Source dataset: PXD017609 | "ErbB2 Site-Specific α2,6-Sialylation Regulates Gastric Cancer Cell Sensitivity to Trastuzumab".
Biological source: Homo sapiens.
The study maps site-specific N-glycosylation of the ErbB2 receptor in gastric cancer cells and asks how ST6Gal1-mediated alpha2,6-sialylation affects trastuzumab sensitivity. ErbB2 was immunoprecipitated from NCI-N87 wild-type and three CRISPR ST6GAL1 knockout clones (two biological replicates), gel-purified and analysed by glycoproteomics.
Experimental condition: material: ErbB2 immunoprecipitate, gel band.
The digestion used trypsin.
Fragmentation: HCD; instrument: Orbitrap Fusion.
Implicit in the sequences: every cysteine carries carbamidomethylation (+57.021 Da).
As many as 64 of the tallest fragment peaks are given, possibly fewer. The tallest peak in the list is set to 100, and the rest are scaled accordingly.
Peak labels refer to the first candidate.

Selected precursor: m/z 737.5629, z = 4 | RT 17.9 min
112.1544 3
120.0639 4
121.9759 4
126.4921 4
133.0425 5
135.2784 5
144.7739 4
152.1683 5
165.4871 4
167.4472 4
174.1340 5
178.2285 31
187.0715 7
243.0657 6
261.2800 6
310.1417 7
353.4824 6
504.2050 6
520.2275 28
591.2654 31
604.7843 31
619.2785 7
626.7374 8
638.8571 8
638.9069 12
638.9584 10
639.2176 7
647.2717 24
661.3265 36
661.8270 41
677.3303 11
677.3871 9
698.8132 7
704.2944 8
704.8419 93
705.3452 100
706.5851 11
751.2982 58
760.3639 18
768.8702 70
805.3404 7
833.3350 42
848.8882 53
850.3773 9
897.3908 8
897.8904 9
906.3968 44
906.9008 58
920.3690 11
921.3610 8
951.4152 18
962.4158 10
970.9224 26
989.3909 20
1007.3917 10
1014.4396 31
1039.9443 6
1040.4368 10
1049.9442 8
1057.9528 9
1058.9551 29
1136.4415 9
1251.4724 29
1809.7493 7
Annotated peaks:
y5: 520.2275
y6 +A: 591.2654
y7 +C: 751.2982
y9 +TV: 951.4152
y11++ +TR: 604.7843
y12++ +L: 661.3265
y13++ +S: 704.8419
y14++ +Q: 768.8702
y15++ +C: 848.8882
y16++ +D: 906.3968
y17++ +E: 970.9224
y18++ +S: 1014.4396
y19++ +S: 1057.9528
b5: 647.2717
b6 +G: 704.2944
b7 +E: 833.3350
b8 +S: 920.3690
b9 +S: 1007.3917
b9++: 504.2050
b10 +E: 1136.4415
b11 +D: 1251.4724
y14-NH3++: 760.3639
y16-H2O++: 897.3908
y16-NH3++: 897.8904
y17-NH3++: 962.4158
b9-H2O: 989.3909
b18-H2O++: 1040.4368
a5: 619.2785
a7: 805.3404
internal-GE: 187.0715
immonium C(cam): 133.0425
y12++ iso1: 661.8270
y13++ iso1: 705.3452
y16++ iso1: 906.9008
Assignment: GSRCWGESSEDCQSLTRTVCAGGCAR (prob. 0.99)
Molecular formula: C113H183N41O44S4; Mass error: -0.0 ppm; Intensity explained: 80%; Bonds covered: 15 of 25; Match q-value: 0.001; Measured neutral mass: 2946.222 Da